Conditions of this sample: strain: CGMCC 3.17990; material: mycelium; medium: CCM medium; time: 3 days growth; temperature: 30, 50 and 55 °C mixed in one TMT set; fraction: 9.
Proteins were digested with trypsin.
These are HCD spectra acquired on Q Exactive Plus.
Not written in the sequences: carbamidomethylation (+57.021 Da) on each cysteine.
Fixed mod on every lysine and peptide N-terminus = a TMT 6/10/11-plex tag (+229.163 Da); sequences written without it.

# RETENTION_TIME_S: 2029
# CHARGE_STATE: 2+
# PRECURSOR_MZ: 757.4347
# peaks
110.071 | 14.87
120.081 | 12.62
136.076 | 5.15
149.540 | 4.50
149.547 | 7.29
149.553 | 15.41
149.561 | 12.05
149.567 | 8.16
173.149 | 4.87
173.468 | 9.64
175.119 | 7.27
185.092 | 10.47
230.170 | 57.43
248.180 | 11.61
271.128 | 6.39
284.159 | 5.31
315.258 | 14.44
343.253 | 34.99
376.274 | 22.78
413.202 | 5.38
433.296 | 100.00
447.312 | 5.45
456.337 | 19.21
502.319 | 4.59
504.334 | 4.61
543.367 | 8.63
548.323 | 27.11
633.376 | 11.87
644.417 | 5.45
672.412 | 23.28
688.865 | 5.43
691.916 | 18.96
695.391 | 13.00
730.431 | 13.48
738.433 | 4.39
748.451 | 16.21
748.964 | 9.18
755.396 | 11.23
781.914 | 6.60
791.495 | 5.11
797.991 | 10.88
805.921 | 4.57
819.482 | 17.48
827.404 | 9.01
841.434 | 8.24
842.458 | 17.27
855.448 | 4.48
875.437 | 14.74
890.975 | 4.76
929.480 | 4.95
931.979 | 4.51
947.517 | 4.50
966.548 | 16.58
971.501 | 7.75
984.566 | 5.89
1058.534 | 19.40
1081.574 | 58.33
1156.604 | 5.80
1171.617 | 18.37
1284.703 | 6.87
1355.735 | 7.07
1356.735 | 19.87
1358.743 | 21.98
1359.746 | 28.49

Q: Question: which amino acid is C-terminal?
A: K, that is, lysine.

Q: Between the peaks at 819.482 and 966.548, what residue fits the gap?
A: The separation is 147.066, consistent with phenylalanine (F) at residue mass 147.068.

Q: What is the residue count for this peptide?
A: Peptide length = 9 residues.

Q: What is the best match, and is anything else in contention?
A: LLSEFFDGK
Chance of being right: 0.99

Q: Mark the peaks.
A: 120.08 imm(F) | 230.17 whole tag | 315.26 a1 | 343.25 b1 | 376.27 y1 | 433.30 y2 | 456.34 b2 | 543.37 b3 | 548.32 y3 | 644.42 a4 | 672.41 b4 | 695.39 y4 | 819.48 b5 | 842.46 y5 | 966.55 b6 | 971.50 y6 | 1058.53 y7 | 1081.57 b7 | 1171.62 y8